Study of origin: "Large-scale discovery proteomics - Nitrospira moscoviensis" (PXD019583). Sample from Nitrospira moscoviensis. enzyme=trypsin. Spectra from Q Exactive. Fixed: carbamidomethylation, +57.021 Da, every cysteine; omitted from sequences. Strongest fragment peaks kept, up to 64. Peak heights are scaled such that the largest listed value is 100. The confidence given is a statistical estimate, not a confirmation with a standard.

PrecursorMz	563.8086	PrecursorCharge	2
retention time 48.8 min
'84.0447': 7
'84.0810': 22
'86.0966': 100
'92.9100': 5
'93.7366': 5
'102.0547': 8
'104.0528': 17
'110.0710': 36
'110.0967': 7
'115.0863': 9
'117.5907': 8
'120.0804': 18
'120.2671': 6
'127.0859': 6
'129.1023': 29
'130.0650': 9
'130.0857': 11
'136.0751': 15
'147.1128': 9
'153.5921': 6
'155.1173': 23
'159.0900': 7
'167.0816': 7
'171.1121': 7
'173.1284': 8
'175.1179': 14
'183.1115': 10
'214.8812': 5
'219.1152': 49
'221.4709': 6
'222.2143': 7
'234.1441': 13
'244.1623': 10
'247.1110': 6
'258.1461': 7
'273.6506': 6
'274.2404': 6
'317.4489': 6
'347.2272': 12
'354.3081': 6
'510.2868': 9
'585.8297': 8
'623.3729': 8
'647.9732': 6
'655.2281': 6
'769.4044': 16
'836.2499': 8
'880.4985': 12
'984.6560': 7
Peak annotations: 84.0810 [imm(K-NH3)] | 86.0966 [imm(L/I)] | 104.0528 [imm(M)] | 129.1023 [y1-H2O] | 130.0857 [y1-NH3] | 136.0751 [imm(Y)] | 147.1128 [y1] | 171.1121 [internal GI] | 183.1115 [b2-CH4SO] | 219.1152 [a2] | 234.1441 [y2] | 247.1110 [b2] | 258.1461 [internal SGI] | 347.2272 [y3] | 510.2868 [y4] | 623.3729 [y5] | 880.4985 [y8]
Matches:
  M(+15.99)VSGILYISK (high, 99%)
Modifications: oxidation on M1
Calculated mass: 1125.6104 Da
Matched intensity: 54%
Bonds covered: 6 of 9
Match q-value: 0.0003
Taxon: Nitrospira moscoviensis
Observed mass: 1125.603 Da
Residues the ladder does not order: M1-V2, S3-I5